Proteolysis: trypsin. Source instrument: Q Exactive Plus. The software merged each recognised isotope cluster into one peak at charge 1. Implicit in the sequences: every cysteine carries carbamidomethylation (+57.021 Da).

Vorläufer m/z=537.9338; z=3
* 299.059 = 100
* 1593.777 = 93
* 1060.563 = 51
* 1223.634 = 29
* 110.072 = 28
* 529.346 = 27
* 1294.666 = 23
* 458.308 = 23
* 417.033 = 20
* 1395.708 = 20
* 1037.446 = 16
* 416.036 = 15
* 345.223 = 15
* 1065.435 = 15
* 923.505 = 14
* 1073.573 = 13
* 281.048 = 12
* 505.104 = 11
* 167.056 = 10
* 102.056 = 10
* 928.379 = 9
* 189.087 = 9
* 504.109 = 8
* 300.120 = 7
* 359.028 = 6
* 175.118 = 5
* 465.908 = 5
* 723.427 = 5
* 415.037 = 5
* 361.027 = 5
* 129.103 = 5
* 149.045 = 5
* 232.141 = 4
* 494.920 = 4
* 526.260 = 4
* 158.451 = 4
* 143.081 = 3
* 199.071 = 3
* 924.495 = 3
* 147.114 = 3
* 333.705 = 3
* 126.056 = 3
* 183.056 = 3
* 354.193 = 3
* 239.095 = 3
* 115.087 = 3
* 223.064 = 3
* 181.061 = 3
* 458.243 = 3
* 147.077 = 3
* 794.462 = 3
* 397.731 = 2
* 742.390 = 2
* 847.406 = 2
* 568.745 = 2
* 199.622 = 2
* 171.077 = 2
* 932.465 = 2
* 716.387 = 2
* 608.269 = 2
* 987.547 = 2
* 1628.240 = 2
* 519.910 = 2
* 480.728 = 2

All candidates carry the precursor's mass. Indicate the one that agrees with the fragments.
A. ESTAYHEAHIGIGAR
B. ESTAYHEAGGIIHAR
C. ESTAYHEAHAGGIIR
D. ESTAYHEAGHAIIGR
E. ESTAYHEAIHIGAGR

Choose D, ESTAYHEAGHAIIGR. Series b and y, matched ions: 9 for A, 10 for B, 10 for C, 14 for D and 10 for E.

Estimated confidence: almost certain, 99%
Fragment annotation:
m/z 102.056: a1
m/z 110.072: H immonium
m/z 175.118: y1
m/z 189.087: a2
m/z 199.071: b2-H2O
m/z 232.141: y2
m/z 300.120: b3-H2O
m/z 333.705: y6^2
m/z 345.223: y3
m/z 397.731: y8^2
m/z 458.308: y4
m/z 465.908: y13^3
m/z 494.920: y14^3
m/z 529.346: y5
m/z 568.745: b11-H2O^2
m/z 723.427: y7
m/z 794.462: y8
m/z 923.505: y9
m/z 928.379: b9-H2O
m/z 1060.563: y10
m/z 1065.435: b10-H2O
m/z 1223.634: y11
m/z 1294.666: y12
m/z 1395.708: y13